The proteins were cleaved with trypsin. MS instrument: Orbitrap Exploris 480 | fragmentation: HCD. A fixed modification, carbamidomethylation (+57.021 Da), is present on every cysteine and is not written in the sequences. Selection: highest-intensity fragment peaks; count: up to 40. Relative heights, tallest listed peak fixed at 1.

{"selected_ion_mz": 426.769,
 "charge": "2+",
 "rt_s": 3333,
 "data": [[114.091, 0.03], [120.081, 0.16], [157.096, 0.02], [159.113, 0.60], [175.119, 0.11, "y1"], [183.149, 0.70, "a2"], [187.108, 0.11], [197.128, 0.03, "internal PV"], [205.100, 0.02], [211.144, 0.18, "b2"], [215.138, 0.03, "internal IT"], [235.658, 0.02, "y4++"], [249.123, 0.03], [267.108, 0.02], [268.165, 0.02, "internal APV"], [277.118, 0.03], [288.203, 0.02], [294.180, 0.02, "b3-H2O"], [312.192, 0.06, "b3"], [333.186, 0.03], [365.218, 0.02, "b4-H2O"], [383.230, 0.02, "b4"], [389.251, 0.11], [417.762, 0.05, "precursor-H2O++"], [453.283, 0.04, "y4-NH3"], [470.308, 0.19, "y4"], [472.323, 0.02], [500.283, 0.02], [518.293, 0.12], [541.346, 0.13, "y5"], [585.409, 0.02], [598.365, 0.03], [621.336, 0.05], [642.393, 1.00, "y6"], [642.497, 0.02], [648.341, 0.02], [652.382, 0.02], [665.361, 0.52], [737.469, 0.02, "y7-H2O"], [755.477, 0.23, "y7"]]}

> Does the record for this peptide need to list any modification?
No reportable modification.

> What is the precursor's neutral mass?
Multiplying (m/z − 1.00728) by 2 gives a neutral mass of 851.523 Da.

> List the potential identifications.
{"PITAPVVR": "confident"}